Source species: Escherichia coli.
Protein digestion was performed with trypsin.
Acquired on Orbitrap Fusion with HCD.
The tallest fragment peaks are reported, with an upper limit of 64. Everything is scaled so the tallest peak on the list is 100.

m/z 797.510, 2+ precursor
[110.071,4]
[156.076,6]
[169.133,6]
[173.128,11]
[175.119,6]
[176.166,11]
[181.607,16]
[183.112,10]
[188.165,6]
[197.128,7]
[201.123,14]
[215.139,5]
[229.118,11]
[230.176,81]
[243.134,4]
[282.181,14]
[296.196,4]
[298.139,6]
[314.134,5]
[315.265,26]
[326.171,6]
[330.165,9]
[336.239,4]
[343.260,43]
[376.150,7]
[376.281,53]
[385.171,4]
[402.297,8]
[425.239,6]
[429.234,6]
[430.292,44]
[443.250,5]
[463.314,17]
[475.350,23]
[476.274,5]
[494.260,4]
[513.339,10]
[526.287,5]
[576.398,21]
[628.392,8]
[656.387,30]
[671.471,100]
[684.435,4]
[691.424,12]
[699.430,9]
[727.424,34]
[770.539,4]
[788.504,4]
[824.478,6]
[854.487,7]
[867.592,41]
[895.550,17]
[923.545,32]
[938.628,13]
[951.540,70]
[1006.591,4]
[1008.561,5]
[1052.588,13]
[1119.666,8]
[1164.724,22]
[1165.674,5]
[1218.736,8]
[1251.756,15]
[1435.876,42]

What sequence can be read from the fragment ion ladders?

The precursor ion (m/z 797.510, charge 2+) has a neutral mass of 1593.005 Da.

y series read C-terminus first; origin at water plus a proton (19.018):
y1 376.281: +357.263 = K(+229.16)
y2 475.350: +99.069 = V
y4 671.471: +196.121 = a gap that may be P + V (this step gives no order)
y5 770.539: +99.068 = V
y6 867.592: +97.053 = P
y7 938.628: +71.036 = A
y9 1164.724: +226.096 = a gap that may be E + P (this step gives no order)
y10 1251.756: +87.032 = S
Beyond the last y ion, up to the whole peptide (MH+): 342.26 = L/I with the terminal +229.16

b ladder as read from the N-terminus, with a proton (1.007) as the base:
b1 343.260: +342.253 = L/I with the terminal +229.16
b2 430.292: +87.032 = S
b4 656.387: +226.095 = a gap that may be E + P (this step gives no order)
b5 727.424: +71.037 = A
b6 824.478: +97.054 = P
b7 923.545: +99.067 = V
b9 1119.666: +196.121 = a gap that may be P + V (this step gives no order)
b10 1218.736: +99.070 = V
Remaining mass between the last b ion and MH+ - H2O: 357.27 = K(+229.16)

The steps fix [TMT6plex]-LS[226.095 Da]APV[196.121 Da]VK[TMT6plex], where a mass stands for residues that they leave open. I and L are not distinguished.

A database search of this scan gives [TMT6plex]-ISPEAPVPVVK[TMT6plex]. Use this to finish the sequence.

Gap 226.095 -> PE (226.095)
Gap 196.121 -> PV (196.121)
Whole peptide: calculated 1592.991 Da, measured 1593.005.

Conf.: 0.99
Interpreted peaks:
ion	m/z
y4	671.47
y1	376.28
b2	430.29
b1	343.26
y6	867.59
b5	727.42
b7	923.55
b4	656.39
a1	315.27
y2	475.35
y9	1164.72
a7	895.55
y10	1251.76
y7	938.63
a5	699.43
a4	628.39
a2	402.30
b9	1119.67
b10	1218.74
int(PV)	197.13
int(PV-28)	169.13
b6	824.48
p-18(2+)	788.50
y5	770.54